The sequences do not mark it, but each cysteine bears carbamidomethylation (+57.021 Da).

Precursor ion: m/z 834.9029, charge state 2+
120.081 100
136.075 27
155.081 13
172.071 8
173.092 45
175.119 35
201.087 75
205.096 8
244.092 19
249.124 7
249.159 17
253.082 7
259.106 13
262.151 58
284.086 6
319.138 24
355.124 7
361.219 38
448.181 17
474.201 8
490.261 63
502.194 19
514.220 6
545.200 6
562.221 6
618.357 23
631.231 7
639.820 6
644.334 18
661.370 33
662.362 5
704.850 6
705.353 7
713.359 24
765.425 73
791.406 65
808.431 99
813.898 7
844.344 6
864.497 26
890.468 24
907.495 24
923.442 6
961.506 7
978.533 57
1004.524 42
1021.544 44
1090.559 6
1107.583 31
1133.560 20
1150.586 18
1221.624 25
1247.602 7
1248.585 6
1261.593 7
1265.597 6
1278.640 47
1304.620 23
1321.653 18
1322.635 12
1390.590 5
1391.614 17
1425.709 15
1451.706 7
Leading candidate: [Carbamyl]-AEFGNENVFKEVSR
Reliability: fairly high
Modifications: carbamylation on the N-terminus
Theoretical neutral mass: 1667.7903 Da
Precursor mass error: +0.5 ppm
Explained intensity: 49%
Cleavages seen: 12 of 13
Taxon: Dreissena polymorpha
Residues whose order the peaks leave open: A1-E2
Assigned peaks: imm F at 120.081; int(GN) at 172.071; y1 at 175.119; int(FG) at 205.096; b2 at 244.092; y2 at 262.151; int(FGN) at 319.138; y3 at 361.219; b4 at 448.181; y4 at 490.261; b5-NH3 at 545.200; b5 at 562.221; y5 at 618.357; y11^2+ at 639.820; y12-NH3^2+ at 704.850; y12-NH3^2+ M+1 at 705.353; y12^2+ at 713.359; y6 at 765.425; y7 at 864.497; y8-NH3 at 961.506; y8 at 978.533; y9-NH3 at 1090.559; y9 at 1107.583; y10 at 1221.624; y11 at 1278.640; y12 at 1425.709

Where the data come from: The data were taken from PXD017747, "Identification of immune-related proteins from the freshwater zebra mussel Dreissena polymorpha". The analysed material came from Dreissena polymorpha. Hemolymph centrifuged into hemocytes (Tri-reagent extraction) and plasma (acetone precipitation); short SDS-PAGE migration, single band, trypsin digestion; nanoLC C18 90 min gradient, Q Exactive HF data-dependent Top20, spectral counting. Proteins were proteolysed with trypsin. The instrument in this experiment was Q Exactive HF.